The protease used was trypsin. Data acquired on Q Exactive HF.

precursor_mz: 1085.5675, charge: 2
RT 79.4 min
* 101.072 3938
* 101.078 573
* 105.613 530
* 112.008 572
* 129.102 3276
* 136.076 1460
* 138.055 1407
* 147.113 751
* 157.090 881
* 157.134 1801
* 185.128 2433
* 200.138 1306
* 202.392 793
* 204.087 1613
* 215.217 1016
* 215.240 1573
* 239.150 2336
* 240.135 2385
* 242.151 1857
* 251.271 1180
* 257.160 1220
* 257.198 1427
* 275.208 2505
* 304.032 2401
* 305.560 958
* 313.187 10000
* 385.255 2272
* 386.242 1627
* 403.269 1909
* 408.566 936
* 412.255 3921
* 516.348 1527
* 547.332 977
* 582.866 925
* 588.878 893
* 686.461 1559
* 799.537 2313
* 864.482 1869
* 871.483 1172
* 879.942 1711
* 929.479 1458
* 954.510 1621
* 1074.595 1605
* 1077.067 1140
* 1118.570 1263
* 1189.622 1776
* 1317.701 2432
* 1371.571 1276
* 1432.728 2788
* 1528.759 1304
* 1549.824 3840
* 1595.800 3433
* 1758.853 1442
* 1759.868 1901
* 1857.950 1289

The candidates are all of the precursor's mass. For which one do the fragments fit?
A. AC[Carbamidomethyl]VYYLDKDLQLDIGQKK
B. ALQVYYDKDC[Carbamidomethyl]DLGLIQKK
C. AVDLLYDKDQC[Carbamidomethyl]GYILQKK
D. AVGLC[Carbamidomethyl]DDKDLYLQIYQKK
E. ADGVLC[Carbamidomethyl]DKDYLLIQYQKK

Selected: B, ALQVYYDKDC[Carbamidomethyl]DLGLIQKK.

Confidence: 99%
What each peak is: 101.07 = imm(Q), 129.10 = y(1)-H2O, 136.08 = imm(Y), 147.11 = y(1), 157.13 = a(2), 185.13 = b(2), 242.15 = internal-LQ, 257.16 = internal-QK, 257.20 = y(2)-H2O, 275.21 = y(2), 313.19 = b(3), 385.26 = y(3)-H2O, 386.24 = y(3)-NH3, 403.27 = y(3), 412.26 = b(4), 516.35 = y(4), 686.46 = y(6), 799.54 = y(7), 879.94 = y(14)^2, 929.48 = y(15)^2, 1074.60 = y(9), 1077.07 = parent-NH3^2, 1189.62 = y(10), 1317.70 = y(11), 1371.57 = b(11), 1432.73 = y(12), 1595.80 = y(13), 1758.85 = y(14), 1759.87 = y(14) 13C, 1857.95 = y(15)